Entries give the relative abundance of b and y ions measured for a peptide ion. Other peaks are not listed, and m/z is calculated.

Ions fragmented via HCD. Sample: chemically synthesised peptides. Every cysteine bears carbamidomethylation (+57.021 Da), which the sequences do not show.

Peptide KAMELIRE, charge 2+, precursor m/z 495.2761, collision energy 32
200.139 6 b2
304.162 5 y2
331.180 2 b3
417.246 6 y3
421.749 2 b7++
530.330 18 y4
573.307 2 b5
659.372 25 y5
790.413 77 y6
861.450 100 y7

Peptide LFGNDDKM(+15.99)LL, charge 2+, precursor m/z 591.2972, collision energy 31
132.102 22 y1
245.186 21 y2
261.160 52 b2
318.181 10 b3
392.221 4 y3
432.224 5 b4
469.208 10 b8++
520.316 14 y4
534.755 8 y9++
547.251 3 b5
635.343 16 y5
662.278 6 b6
750.370 16 y6
864.413 13 y7
921.435 100 y8
937.408 45 b8
1050.492 10 b9
1068.503 26 y9

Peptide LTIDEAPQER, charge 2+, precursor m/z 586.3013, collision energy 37
175.119 23 y1
215.139 39 b2
304.162 4 y2
432.220 3 y3
443.250 2 b4
529.273 76 y4
600.310 68 y5
729.353 67 y6
844.380 100 y7
957.464 49 y8
1058.511 14 y9

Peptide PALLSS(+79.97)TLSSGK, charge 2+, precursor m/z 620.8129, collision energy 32
147.113 18 y1
169.097 100 b2
204.134 15 y2
282.181 91 b3
291.166 17 y3
378.198 21 y4
395.265 13 b4
480.226 4 y9++
491.282 6 y5
592.330 15 y6
649.296 7 b6
759.328 6 y7
846.360 15 y8
959.445 20 y9
1072.529 18 y10
1143.566 14 y11

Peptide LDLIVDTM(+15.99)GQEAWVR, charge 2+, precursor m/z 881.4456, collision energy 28
175.119 11 y1
229.118 16 b2
274.187 13 y2
342.202 100 b3
455.286 30 b4
460.267 15 y3
531.304 12 y4
547.258 3 y9++
554.355 8 b5
604.772 1 y10++
654.306 6 y11++
660.346 9 y5
669.382 3 b6
710.848 5 y12++
767.390 3 y13++
770.429 2 b7
788.405 4 y6
845.426 23 y7
917.465 1 b8
992.462 12 y8
1093.510 20 y9
1208.536 55 y10
1231.588 1 b11
1307.605 52 y11
1420.689 6 y12

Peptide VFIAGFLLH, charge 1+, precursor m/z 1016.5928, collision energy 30
156.077 96 y1
247.144 34 b2
269.161 63 y2
360.228 21 b3
382.245 40 y3
431.265 18 b4
488.287 42 b5
529.313 11 y4
586.335 37 y5
635.355 100 b6
657.372 28 y6
748.439 50 b7
861.523 15 b8

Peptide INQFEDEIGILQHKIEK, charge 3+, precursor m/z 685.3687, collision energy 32
147.113 63 y1
228.134 84 b2
276.155 34 y2
327.700 6 y5++
356.193 29 b3
389.239 31 y3
448.272 14 y7++
504.814 6 y8++
517.334 36 y4
533.324 31 y9++
589.866 25 y10++
654.393 82 y5
711.901 68 y12++
776.422 66 y13++
782.452 39 y6
833.433 6 b14++
849.957 79 y14++
895.536 74 y7
913.986 30 y15++
971.007 47 y16++
1008.620 14 y8
1065.641 100 y9
1178.726 18 y10
1307.768 7 y11
1422.795 19 y12
1551.838 8 y13

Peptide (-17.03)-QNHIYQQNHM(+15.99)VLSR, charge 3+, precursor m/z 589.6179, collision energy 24
175.119 6 y1
262.151 6 y2
363.141 46 b3
375.235 6 y3
379.703 10 y6++
436.724 8 y7++
474.303 11 y4
476.225 31 b4
500.753 5 y8++
564.783 7 y9++
573.757 18 b9++
621.339 16 y5
639.289 10 b5
646.314 100 y10++
696.809 7 b11++
702.856 25 y11++
758.398 5 y6
767.347 4 b6
895.406 4 b7
1009.449 7 b8

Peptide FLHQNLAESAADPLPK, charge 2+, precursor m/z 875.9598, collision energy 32
147.113 14 y1
244.166 100 y2
398.219 28 b3
454.302 65 y4
526.277 10 b4
640.320 9 b5
745.884 23 y14++
753.404 11 b6
824.441 11 b7
927.478 11 y9
953.484 11 b8
998.515 10 y10
1040.516 3 b9
1111.553 13 b10
1182.590 8 b11
1225.642 17 y12
1297.617 22 b12
1353.701 10 y13

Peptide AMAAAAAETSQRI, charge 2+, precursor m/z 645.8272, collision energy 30
203.085 44 b2
274.122 50 b3
345.159 43 b4
416.196 29 b5
416.262 10 y3
487.233 20 b6
503.294 15 y4
604.341 31 y5
733.384 44 y6
804.421 87 y7
875.458 100 y8
946.495 76 y9
1017.532 30 y10
1088.569 27 y11